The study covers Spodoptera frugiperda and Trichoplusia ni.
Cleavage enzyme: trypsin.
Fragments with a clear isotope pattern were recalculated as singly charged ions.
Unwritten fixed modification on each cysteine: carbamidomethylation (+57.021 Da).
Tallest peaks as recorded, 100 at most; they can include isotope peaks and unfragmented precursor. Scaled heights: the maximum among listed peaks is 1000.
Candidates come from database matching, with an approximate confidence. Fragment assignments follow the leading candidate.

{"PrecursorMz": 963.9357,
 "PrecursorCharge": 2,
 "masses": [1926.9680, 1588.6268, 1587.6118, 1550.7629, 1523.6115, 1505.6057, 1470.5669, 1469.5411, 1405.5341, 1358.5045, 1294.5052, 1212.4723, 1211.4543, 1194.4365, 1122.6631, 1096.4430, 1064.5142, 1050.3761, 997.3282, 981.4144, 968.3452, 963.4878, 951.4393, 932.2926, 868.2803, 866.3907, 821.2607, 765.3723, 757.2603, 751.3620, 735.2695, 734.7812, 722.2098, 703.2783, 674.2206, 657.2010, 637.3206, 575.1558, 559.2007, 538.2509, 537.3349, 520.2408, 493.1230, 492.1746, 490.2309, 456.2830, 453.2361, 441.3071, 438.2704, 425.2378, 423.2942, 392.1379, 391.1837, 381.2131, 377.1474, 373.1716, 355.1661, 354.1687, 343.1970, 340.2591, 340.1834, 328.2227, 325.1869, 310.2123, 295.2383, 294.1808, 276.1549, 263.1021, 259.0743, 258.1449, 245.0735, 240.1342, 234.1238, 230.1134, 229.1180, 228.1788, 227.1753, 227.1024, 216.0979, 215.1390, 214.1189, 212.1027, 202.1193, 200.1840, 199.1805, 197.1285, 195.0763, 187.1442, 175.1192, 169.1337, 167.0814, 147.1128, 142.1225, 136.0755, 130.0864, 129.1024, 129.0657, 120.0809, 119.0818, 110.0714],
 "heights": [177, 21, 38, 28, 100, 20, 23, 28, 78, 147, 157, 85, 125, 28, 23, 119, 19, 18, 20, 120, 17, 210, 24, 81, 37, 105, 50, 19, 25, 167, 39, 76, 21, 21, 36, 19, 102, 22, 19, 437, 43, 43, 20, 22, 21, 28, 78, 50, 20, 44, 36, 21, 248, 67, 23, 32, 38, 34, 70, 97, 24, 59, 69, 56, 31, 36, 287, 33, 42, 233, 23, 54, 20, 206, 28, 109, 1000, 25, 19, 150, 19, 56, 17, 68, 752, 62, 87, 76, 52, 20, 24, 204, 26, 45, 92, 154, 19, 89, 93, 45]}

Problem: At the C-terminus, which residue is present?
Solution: K = lysine.

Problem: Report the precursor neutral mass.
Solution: The neutral mass is 1925.857 Da, from (m/z − 1.00728) × 2.

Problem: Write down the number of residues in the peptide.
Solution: 16 residues long.

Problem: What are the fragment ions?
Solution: y1 (147.11); y2 (276.15); y3 (391.18); y4 (538.25); y5 (637.32); y6 (751.36); y7 (866.39); y8 (981.41); y9 (1096.44); y11 (1358.50); y13 (1587.61); b2 (227.18); b3 (340.26); b4 (441.31); y1-H2O (129.10); y1-NH3 (130.09); y2-H2O (258.14); y3-H2O (373.17); y4-H2O (520.24); y10-NH3 (1194.44); y11-CH4SO (1294.51); y12-NH3 (1469.54); y12-H2O 2+ (734.78); y12-NH3 2+ (735.27); y13-CH4SO (1523.61); b4-H2O (423.29); a2 (199.18); internal IT-CO (187.14); internal IT-H2O (197.13); internal TQ-CO (202.12); internal TQ-H2O (212.10); internal NV (214.12); internal IT (215.14); internal TQ (230.11); internal FD (263.10); internal LIT-H2O (310.21); internal ITQ-H2O (325.19); internal LIT (328.22); internal ITQ (343.20); internal TQM[+15.9949] (377.15); internal LITQ (456.28); internal ITQM[+15.9949] (490.23); internal TQM[+15.9949]D (492.17); internal M[+15.9949]DDD (493.12); imm(F) (120.08); a2 isotope (200.18); b2 isotope (228.18); y13 isotope (1588.63)

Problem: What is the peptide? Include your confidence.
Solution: ILITQM[+15.9949]DDDDNVFDEK [very strong, 99%]

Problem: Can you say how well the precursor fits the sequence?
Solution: The calculated m/z is 963.9355, so the error is +0.2 ppm.